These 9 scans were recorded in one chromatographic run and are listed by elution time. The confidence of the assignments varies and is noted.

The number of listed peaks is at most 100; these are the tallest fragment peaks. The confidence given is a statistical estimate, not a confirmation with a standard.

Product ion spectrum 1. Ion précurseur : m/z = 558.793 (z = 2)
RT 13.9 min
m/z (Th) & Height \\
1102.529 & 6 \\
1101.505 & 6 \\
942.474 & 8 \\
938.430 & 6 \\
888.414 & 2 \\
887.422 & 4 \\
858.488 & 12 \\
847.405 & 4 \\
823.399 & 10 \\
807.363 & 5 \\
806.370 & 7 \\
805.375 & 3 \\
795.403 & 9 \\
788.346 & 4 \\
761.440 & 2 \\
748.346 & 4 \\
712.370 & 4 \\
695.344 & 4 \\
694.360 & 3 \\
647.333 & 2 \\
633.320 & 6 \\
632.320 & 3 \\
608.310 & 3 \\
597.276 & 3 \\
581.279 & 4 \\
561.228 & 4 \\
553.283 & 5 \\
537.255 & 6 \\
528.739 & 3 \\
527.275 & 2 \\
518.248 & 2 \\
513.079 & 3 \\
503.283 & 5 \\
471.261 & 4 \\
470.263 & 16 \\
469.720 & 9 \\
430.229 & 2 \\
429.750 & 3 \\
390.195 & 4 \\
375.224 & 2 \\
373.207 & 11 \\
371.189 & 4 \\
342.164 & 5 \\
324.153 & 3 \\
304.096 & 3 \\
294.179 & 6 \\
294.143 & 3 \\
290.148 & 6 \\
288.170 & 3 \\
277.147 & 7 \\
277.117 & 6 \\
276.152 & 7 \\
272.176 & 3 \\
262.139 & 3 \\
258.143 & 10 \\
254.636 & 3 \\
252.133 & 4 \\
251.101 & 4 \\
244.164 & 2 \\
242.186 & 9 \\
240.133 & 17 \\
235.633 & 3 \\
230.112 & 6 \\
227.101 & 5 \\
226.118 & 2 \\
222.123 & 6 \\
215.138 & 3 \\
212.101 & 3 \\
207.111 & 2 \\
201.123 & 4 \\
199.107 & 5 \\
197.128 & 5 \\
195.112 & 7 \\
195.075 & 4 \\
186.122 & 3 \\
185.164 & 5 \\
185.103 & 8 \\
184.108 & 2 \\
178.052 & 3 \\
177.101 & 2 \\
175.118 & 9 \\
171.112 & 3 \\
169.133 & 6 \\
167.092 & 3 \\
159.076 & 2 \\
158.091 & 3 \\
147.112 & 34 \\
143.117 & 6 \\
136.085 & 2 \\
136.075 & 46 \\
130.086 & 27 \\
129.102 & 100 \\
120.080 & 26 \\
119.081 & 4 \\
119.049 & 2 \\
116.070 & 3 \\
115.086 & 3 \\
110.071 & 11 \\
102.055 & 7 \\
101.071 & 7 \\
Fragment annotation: [(147.112, "y1"), (294.179, "y2"), (185.103, "b1"), (276.152, "b5^2+"), (608.310, "b6"), (695.344, "b7"), (823.399, "b8"), (129.102, "y1-H2O"), (130.086, "y1-NH3"), (806.370, "b8-NH3"), (795.403, "a8"), (101.071, "immonium Q"), (120.080, "immonium F")]
Candidate peptides:
1) (fo)-RPPTAGSQFK, probability 80%
2) something else, probability 20%

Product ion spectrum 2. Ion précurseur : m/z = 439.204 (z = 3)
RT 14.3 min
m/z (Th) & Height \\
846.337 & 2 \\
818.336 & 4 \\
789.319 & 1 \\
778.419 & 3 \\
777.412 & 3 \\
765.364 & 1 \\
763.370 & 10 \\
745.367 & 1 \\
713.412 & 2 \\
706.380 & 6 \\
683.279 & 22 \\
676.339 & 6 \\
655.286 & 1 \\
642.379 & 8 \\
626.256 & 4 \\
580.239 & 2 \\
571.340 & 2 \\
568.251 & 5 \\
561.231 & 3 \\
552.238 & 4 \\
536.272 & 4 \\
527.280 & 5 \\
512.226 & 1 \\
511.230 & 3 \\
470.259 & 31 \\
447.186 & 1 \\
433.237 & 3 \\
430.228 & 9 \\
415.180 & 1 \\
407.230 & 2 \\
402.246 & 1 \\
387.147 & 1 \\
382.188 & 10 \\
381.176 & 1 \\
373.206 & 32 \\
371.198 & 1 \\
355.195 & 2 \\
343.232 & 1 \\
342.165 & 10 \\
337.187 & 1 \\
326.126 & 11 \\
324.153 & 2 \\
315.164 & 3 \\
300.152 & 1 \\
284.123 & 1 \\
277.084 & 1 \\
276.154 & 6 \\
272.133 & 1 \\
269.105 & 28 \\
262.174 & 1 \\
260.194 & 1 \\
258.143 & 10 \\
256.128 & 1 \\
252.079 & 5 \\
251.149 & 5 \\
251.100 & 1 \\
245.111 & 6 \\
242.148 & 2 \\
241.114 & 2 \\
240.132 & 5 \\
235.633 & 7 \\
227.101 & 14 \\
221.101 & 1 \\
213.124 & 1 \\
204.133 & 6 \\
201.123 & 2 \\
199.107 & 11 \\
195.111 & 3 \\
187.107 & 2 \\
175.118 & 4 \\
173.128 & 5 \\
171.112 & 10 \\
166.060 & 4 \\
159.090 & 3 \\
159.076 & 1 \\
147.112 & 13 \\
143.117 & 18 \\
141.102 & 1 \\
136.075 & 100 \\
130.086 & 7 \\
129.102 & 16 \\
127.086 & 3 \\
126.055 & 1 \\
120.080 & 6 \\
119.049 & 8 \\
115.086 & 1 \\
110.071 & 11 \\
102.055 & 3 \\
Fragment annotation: [(147.112, "y1"), (276.154, "y2"), (373.206, "y3"), (187.107, "y3^2+"), (470.259, "y4"), (235.633, "y4^2+"), (269.105, "b2"), (382.188, "b3"), (568.251, "b4"), (683.279, "b5"), (846.337, "b6"), (129.102, "y1-H2O"), (130.086, "y1-NH3"), (258.143, "y2-H2O"), (355.195, "y3-H2O"), (655.286, "a5"), (195.111, "internal PP"), (199.107, "internal PE-CO"), (227.101, "internal PE"), (251.149, "internal HL"), (300.152, "internal LE(cam)"), (324.153, "internal PPE"), (415.180, "internal LE(cam)D"), (552.238, "internal HLE(cam)D"), (102.055, "immonium E"), (110.071, "immonium H"), (136.075, "immonium Y")]
Candidate peptides:
1) MHLE(cam)DYPPEK, probability 40%
2) MHLED(cam)YPPEK, probability 30%
3) something else, probability 30%

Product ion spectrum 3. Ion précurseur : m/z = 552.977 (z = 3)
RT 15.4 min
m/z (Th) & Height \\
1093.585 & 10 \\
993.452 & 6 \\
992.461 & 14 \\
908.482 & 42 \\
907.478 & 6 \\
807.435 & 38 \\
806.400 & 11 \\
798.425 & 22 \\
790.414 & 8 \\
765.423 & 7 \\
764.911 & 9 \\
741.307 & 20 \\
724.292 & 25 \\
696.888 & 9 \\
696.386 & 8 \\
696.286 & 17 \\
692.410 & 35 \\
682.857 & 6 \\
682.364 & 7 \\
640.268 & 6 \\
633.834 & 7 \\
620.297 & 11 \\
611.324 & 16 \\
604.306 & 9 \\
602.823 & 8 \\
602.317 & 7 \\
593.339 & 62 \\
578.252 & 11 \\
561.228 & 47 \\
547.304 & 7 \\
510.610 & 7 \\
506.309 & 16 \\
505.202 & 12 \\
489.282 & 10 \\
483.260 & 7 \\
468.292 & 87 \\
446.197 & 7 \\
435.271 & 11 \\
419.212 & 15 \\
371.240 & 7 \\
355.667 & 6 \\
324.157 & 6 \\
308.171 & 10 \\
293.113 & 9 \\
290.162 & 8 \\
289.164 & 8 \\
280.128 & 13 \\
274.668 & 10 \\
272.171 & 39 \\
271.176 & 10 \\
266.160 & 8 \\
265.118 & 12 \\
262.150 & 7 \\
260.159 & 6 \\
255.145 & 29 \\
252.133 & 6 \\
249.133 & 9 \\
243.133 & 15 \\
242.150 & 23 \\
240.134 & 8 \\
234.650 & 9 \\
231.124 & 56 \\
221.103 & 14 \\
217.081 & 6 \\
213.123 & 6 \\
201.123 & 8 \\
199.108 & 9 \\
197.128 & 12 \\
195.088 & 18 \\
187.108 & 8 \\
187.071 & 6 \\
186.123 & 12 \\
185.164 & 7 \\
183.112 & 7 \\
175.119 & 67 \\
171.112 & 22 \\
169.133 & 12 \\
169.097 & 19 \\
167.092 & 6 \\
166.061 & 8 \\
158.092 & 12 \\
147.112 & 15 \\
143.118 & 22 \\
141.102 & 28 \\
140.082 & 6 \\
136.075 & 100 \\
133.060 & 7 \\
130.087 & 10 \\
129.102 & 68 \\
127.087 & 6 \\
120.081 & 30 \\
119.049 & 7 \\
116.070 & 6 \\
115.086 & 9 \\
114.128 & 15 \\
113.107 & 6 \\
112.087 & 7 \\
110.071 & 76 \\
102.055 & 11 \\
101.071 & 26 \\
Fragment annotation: no assignments
Candidate peptides: unassigned

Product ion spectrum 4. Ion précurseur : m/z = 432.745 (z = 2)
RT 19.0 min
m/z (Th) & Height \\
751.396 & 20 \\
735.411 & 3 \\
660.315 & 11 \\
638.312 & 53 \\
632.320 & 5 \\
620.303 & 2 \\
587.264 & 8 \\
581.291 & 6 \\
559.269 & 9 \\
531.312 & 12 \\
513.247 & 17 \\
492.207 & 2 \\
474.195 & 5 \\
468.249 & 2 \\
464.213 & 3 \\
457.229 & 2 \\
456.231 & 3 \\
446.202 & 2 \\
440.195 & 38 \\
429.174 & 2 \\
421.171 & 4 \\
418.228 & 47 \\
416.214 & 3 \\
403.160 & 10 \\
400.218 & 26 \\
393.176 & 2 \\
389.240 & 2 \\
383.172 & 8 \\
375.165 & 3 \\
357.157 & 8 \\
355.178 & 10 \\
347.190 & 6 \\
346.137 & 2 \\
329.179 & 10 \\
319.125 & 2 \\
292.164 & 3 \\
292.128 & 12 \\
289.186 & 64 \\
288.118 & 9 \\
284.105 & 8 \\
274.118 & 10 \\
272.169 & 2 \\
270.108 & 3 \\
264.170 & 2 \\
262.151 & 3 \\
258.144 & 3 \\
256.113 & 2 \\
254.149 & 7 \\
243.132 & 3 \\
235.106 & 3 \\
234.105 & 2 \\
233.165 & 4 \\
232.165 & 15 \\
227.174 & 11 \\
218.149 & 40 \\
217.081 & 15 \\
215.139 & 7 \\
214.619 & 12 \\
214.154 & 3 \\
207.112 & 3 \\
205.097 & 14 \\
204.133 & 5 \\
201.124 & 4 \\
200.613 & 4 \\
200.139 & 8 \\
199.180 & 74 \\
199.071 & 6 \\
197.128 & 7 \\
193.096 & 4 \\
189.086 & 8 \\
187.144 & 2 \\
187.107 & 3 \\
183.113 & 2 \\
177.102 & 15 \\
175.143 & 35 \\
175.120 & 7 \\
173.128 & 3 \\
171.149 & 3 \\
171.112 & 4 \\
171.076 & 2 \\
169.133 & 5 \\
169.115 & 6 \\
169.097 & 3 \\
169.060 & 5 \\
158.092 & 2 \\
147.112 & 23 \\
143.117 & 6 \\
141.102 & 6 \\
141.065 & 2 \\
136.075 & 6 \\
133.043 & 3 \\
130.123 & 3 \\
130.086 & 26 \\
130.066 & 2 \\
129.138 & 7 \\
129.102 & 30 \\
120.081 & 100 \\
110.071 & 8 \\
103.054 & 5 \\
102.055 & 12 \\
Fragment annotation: [(147.112, "y1"), (218.149, "y2"), (347.190, "y3"), (581.291, "y5"), (638.312, "y6"), (751.396, "y7"), (227.174, "b2"), (129.102, "y1-H2O"), (130.086, "y1-NH3"), (200.139, "y2-H2O"), (201.124, "y2-NH3"), (329.179, "y3-H2O"), (416.214, "y4-H2O"), (620.303, "y6-H2O"), (199.180, "a2"), (270.108, "internal SEA-H2O"), (274.118, "internal GFS-H2O"), (288.118, "internal SEA"), (292.128, "internal GFS"), (421.171, "internal GFSE"), (102.055, "immonium E"), (120.081, "immonium F")]
Candidate peptides:
1) ILGFSEAK, probability 99%
Modified residues: none; Molecular formula: C40H65N9O12; Matched intensity: 44%; Protein match: NACHT, LRR and PYD domains-containing protein 3 (Nlrp3, Q8R4B8); Location: 366-373; Taxon: Mus musculus; Order taken from the database: F4-S5

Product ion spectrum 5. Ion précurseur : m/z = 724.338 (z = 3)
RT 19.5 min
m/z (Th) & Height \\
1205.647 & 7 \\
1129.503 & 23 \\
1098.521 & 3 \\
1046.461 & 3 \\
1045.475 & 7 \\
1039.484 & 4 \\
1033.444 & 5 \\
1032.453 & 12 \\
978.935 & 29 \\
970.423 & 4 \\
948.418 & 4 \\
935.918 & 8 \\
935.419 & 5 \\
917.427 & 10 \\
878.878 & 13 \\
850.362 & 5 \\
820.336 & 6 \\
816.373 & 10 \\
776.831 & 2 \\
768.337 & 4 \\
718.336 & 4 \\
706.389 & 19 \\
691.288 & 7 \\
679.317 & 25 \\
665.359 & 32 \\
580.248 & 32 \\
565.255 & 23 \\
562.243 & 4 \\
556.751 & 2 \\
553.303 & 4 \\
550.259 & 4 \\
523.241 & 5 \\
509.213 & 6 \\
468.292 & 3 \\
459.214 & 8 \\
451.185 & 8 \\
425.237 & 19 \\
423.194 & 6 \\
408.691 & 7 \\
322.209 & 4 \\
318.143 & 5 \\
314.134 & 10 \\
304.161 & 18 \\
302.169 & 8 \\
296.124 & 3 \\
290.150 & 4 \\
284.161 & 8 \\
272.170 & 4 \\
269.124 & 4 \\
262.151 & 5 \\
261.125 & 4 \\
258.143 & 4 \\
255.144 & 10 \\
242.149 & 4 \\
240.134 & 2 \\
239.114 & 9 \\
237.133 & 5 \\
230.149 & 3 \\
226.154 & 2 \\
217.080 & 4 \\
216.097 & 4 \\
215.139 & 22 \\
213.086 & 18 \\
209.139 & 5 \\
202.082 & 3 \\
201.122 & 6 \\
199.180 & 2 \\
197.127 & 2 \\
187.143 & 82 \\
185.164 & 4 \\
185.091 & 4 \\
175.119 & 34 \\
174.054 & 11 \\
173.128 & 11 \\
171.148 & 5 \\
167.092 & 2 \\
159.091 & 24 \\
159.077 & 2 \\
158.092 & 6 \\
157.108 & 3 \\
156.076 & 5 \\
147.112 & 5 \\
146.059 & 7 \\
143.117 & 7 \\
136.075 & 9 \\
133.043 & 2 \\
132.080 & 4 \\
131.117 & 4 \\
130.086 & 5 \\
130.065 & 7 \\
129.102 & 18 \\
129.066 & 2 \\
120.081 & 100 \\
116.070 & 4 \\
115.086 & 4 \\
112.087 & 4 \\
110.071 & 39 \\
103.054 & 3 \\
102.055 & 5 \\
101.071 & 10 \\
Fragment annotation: no assignments
Candidate peptides: unassigned

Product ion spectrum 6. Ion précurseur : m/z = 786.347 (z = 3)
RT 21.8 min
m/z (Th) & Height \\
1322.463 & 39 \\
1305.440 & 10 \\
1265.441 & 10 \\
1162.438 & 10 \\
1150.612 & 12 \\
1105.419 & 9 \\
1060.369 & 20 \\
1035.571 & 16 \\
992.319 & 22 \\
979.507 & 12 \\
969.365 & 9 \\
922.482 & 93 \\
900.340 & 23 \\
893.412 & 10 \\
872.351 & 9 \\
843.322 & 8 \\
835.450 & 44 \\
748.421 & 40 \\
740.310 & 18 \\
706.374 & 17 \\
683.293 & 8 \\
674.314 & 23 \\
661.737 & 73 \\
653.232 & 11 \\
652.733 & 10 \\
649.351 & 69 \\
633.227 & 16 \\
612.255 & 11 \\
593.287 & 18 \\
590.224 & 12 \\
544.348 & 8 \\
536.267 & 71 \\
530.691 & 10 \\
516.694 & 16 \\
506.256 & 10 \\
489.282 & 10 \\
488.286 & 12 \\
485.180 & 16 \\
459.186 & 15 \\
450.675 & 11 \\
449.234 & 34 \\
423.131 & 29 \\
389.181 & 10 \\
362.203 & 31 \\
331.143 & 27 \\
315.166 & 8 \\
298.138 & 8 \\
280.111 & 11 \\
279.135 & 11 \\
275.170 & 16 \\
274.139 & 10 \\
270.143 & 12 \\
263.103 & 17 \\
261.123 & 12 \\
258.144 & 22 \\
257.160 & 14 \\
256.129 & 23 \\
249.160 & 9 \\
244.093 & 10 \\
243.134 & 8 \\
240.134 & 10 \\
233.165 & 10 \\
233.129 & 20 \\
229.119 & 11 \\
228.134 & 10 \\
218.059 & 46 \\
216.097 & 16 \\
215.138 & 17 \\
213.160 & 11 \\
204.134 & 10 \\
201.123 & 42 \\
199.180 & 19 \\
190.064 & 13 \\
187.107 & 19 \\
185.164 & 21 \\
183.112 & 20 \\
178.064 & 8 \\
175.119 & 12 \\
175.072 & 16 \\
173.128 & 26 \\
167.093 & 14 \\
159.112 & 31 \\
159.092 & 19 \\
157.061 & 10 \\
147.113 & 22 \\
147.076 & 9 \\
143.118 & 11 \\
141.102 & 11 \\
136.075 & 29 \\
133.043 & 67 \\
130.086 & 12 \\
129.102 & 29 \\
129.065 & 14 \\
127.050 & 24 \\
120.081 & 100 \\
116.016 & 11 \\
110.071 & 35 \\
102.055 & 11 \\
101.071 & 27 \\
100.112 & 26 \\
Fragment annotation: [(147.113, "y1"), (275.170, "y2"), (362.203, "y3"), (449.234, "y4"), (536.267, "y5"), (649.351, "y6"), (748.421, "y7"), (835.450, "y8"), (922.482, "y9"), (1035.571, "y10"), (218.059, "b2"), (331.143, "b3"), (612.255, "b5"), (740.310, "b6"), (900.340, "b7"), (450.675, "b7^2+"), (1060.369, "b8"), (530.691, "b8^2+"), (1322.463, "b10"), (661.737, "b10^2+"), (129.102, "y1-H2O"), (130.086, "y1-NH3"), (257.160, "y2-H2O"), (258.144, "y2-NH3"), (1305.440, "b10-NH3"), (652.733, "b10-H2O^2+"), (133.043, "a1"), (190.064, "a2"), (872.351, "a7"), (147.076, "internal SS-CO"), (157.061, "internal SS-H2O"), (159.112, "internal SV-CO"), (173.128, "internal LS-CO"), (175.072, "internal SS"), (183.112, "internal LS-H2O"), (185.164, "internal VL-CO"), (187.107, "internal SV"), (201.123, "internal LS"), (213.160, "internal VL"), (216.097, "internal SQ"), (229.119, "internal DI"), (256.129, "internal SSV-H2O"), (263.103, "internal FD"), (274.139, "internal SSV"), (423.131, "internal C(cam)FD"), (101.071, "immonium Q"), (110.071, "immonium H"), (120.081, "immonium F"), (653.232, "b10-H2O^2+ iso1")]
Candidate peptides:
1) C(cam)GLSH(cam)QC(cam)C(cam)FDISSVLSSSQK, probability 75%
2) something else, probability 25%

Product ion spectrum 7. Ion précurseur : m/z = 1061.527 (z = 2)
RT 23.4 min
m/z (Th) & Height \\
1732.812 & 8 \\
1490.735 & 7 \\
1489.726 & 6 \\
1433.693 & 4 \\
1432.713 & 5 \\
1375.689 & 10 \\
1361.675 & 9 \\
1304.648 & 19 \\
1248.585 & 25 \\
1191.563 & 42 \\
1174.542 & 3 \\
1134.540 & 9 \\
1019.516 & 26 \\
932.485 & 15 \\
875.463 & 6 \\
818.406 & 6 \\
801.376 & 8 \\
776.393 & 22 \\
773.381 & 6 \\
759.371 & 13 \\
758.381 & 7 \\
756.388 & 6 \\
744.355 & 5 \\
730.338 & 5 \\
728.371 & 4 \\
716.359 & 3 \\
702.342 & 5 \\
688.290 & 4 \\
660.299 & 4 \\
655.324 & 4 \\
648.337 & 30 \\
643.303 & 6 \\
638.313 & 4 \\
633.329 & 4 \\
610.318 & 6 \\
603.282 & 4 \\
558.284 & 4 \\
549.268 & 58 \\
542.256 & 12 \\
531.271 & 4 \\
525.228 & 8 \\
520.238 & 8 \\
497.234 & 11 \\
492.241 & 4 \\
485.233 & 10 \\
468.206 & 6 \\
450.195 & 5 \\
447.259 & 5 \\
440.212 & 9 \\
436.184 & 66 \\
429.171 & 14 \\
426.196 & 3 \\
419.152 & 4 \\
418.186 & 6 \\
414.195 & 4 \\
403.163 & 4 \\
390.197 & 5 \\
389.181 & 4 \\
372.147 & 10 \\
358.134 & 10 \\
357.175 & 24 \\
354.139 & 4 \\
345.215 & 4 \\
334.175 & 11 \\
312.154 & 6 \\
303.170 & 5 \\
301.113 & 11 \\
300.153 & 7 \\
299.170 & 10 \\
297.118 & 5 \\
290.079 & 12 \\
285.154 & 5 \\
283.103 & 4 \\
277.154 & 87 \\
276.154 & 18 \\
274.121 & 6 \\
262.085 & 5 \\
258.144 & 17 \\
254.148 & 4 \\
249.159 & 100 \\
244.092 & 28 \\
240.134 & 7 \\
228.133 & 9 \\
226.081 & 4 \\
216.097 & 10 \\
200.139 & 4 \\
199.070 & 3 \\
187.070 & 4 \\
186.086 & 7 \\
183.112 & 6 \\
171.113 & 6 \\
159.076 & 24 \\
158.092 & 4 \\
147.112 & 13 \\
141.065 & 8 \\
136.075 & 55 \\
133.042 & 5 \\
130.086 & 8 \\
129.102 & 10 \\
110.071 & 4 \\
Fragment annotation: [(147.112, "y1"), (276.154, "y2"), (436.184, "y3"), (549.268, "y4"), (648.337, "y5"), (776.393, "y6"), (875.463, "y7"), (932.485, "y8"), (1019.516, "y9"), (1134.540, "y10"), (1191.563, "y11"), (1304.648, "y12"), (1375.689, "y13"), (1489.726, "y14"), (1732.812, "y16"), (277.154, "b2"), (447.259, "b4"), (818.406, "b7"), (129.102, "y1-H2O"), (130.086, "y1-NH3"), (258.144, "y2-H2O"), (758.381, "y6-H2O"), (759.371, "y6-NH3"), (1174.542, "y11-NH3"), (730.338, "b6-NH3"), (801.376, "b7-NH3"), (249.159, "a2"), (158.092, "internal NA-CO"), (171.113, "internal IG"), (186.086, "internal NA"), (200.139, "internal VQ-CO"), (216.097, "internal GE(cam)-CO"), (226.081, "internal GE(cam)-H2O"), (228.133, "internal VQ"), (244.092, "internal GE(cam)"), (262.085, "internal C(cam)E-CO"), (274.121, "internal LC(cam)"), (283.103, "internal E(cam)N-H2O"), (285.154, "internal GVQ"), (290.079, "internal C(cam)E"), (299.170, "internal NAL"), (301.113, "internal E(cam)N"), (334.175, "internal YIG"), (354.139, "internal E(cam)NA-H2O"), (357.175, "internal IGE(cam)"), (358.134, "internal GE(cam)N"), (372.147, "internal E(cam)NA"), (403.163, "internal LC(cam)E"), (429.171, "internal GE(cam)NA"), (485.233, "internal E(cam)NAL"), (520.238, "internal YIGE(cam)"), (133.042, "immonium C(cam)"), (136.075, "immonium Y"), (1490.735, "y14 iso1")]
Candidate peptides:
1) LYIGE(cam)NALGDSGVQVLC(cam)EK, probability 90%
Modified residues: carbamidomethylation on E5 and carbamidomethylation on C17; Molecular formula: C91H148N24O32S; Matched intensity: 76%; Protein match: NACHT, LRR and PYD domains-containing protein 3 (Nlrp3, Q8R4B8); Location: 857-875; Taxon: Mus musculus; Order taken from the database: L1-Y2

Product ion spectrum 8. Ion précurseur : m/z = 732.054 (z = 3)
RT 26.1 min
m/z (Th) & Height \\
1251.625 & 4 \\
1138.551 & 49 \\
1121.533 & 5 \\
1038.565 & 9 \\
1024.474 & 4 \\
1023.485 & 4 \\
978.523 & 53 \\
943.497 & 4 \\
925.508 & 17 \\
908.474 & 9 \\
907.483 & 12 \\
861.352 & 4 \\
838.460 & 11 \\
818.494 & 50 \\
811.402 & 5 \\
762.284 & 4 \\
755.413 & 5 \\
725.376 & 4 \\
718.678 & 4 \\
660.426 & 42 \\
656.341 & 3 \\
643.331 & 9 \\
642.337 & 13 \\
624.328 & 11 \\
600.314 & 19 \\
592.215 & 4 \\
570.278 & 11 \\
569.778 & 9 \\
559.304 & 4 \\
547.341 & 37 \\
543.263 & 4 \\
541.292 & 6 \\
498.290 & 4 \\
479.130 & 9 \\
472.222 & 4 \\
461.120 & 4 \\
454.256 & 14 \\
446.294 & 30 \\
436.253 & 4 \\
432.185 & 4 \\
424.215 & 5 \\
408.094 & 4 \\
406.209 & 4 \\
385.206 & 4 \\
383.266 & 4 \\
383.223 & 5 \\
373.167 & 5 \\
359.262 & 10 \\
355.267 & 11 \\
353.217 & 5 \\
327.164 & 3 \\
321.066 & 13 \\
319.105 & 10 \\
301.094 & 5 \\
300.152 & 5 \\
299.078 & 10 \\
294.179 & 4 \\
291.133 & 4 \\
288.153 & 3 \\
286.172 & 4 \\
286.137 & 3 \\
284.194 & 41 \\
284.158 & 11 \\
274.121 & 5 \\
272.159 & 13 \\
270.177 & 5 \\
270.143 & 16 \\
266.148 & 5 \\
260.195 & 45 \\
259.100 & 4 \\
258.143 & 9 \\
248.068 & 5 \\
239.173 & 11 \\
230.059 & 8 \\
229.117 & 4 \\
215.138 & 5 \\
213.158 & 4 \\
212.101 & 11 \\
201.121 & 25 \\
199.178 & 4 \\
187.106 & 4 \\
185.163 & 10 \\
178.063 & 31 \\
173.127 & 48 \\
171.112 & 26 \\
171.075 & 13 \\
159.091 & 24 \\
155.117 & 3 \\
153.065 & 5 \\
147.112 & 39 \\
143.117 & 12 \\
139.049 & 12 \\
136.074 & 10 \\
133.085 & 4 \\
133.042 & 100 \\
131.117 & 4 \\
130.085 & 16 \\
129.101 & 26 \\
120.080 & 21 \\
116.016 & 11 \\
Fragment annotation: [(147.112, "y1"), (260.195, "y2"), (359.262, "y3"), (446.294, "y4"), (547.341, "y5"), (660.426, "y6"), (818.494, "y8"), (978.523, "y9"), (1138.551, "y10"), (569.778, "y10^2+"), (1251.625, "y11"), (171.112, "b2"), (284.194, "b3"), (383.266, "b4"), (498.290, "b5"), (642.337, "b7"), (943.497, "b10"), (129.101, "y1-H2O"), (130.085, "y1-NH3"), (215.138, "y4-NH3^2+"), (1121.533, "y10-NH3"), (624.328, "b7-H2O"), (838.460, "b9-H2O"), (1038.565, "b11-H2O"), (143.117, "a2"), (355.267, "a4"), (173.127, "internal SI-CO"), (185.163, "internal LV-CO"), (187.106, "internal SV"), (201.121, "internal SI"), (213.158, "internal LV"), (230.059, "internal C(cam)S-H2O"), (248.068, "internal C(cam)S"), (258.143, "internal SGL"), (270.143, "internal TSV-H2O"), (270.177, "internal GLV"), (272.159, "internal GLT"), (274.121, "internal IC(cam)"), (286.172, "internal ALT"), (288.153, "internal TSV"), (301.094, "internal C(cam)SA-H2O"), (319.105, "internal C(cam)SA"), (321.066, "internal C(cam)C(cam)"), (373.167, "internal N(deam)SGL"), (385.206, "internal GLVN(deam)"), (408.094, "internal C(cam)C(cam)S"), (432.185, "internal C(cam)SAL"), (479.130, "internal C(cam)C(cam)SA"), (133.042, "immonium C(cam)"), (570.278, "y10^2+ iso1")]
Candidate peptides:
1) LGLVN(deam)SGLTSIC(cam)C(cam)SALTSVLK, probability 98%
Modified residues: deamidation on N5, carbamidomethylation on C12 and carbamidomethylation on C13; Molecular formula: C93H164N24O32S2; Matched intensity: 70%; Protein match: NACHT, LRR and PYD domains-containing protein 3 (Nlrp3, Q8R4B8); Location: 886-906; Taxon: Mus musculus; Order taken from the database: L1-G2, S6-G7, L8-S10, S14-A15

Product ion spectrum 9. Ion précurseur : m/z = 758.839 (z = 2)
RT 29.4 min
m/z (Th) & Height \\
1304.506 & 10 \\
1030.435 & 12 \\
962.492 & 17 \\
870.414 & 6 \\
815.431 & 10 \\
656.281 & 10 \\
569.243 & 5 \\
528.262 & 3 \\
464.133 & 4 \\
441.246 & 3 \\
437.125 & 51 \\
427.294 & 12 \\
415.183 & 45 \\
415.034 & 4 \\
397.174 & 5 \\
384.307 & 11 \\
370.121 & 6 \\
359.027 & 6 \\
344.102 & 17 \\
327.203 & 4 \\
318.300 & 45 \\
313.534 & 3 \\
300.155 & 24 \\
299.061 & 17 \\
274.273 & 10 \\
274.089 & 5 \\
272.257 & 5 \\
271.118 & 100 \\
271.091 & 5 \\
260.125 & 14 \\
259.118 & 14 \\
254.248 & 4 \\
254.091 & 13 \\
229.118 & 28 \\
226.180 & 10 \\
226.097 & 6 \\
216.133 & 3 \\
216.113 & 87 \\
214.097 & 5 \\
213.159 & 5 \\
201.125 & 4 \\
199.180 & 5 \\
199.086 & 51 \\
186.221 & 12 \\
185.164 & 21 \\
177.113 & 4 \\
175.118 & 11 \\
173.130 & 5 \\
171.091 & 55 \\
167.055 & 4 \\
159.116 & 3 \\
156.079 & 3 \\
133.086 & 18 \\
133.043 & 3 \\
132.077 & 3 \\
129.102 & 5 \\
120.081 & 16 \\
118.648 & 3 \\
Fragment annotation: [(175.118, "y1"), (569.243, "y4"), (656.281, "y5"), (870.414, "y7"), (1030.435, "y8"), (1304.506, "y10"), (213.159, "b2"), (327.203, "b3"), (185.164, "a2"), (120.081, "immonium F"), (133.043, "immonium C(cam)")]
Candidate peptides:
1) LVNC(cam)C(cam)LTSSFC(cam)R, probability 85%
2) something else, probability 15%
Modified residues: carbamidomethylation on C4, carbamidomethylation on C5 and carbamidomethylation on C11; Molecular formula: C61H101N19O20S3; Matched intensity: 12%; Protein match: NACHT, LRR and PYD domains-containing protein 3 (Nlrp3, Q8R4B8); Location: 717-728; Taxon: Mus musculus; Order taken from the database: L1-V2, L6-T7, S9-C11

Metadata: organism=Mus musculus. The digesting enzyme was trypsin. Note that the data were acquired on Q Exactive HF with HCD fragmentation.